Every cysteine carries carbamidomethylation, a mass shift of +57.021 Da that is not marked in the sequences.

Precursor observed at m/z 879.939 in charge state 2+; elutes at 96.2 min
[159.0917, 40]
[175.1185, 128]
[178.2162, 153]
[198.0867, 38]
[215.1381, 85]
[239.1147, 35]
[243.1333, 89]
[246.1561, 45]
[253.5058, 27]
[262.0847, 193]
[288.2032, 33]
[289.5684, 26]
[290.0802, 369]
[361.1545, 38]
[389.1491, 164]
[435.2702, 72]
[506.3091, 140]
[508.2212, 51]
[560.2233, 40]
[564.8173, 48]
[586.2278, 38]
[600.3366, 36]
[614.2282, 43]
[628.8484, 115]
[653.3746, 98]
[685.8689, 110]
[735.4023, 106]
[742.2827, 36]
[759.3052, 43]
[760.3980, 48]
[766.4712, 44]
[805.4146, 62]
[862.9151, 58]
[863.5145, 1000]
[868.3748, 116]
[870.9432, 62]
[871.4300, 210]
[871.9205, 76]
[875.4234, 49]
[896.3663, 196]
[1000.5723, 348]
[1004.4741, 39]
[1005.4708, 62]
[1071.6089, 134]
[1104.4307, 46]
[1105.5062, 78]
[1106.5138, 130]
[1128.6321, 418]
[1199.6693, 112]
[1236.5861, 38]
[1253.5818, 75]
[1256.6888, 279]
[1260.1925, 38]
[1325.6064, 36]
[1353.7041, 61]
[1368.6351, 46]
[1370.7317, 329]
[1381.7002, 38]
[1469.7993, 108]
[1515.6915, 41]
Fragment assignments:
  175.1185 y1 +R
  288.2032 y2 +L
  435.2702 y3 +F
  506.3091 y4 +A
  653.3746 y5 +F
  863.5145 y7 +PL
  1000.5723 y8 +H
  1071.6089 y9 +A
  1128.6321 y10 +G
  564.8173 y10^2+
  1199.6693 y11 +A
  600.3366 y11^2+
  1256.6888 y12 +G
  628.8484 y12^2+
  1370.7317 y13 +N
  685.8689 y13^2+
  1469.7993 y14 +V
  735.4023 y14^2+
  290.0802 b2 +CE
  389.1491 b3 +V
  759.3052 b8
  896.3663 b9 +H
  1106.5138 b11 +PL
  1253.5818 b12 +F
  1353.7041 y13-NH3
  614.2282 b6-NH3
  742.2827 b8-NH3
  262.0847 a2
  361.1545 a3
  868.3748 a9
  870.9432 precursor-H2O^2+
  871.4300 precursor-NH3^2+
Peptide candidates:
1) CEVNGAGAHPLFAFLR [0.99]
Matched intensity: 78%; Protein match: Glutathione peroxidase 1 (GPX1, P07203); Protein's organism: Homo sapiens; Measured neutral mass: 1757.863 Da; Residues the ladder does not order: C1-E2, P10-L11

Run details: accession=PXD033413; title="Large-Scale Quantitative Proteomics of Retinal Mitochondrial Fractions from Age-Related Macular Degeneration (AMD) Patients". The sample is from Homo sapiens. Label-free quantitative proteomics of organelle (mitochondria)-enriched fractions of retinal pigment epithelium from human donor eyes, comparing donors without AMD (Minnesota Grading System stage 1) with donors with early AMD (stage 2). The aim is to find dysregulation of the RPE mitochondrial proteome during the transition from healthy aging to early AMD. Recorded for this sample: material: retinal pigment epithelium, organelle-enriched fraction; clinical group: early AMD (Minnesota Grading System stage 2). The enzyme used for digestion was trypsin. Instrument of acquisition: Orbitrap Fusion Lumos.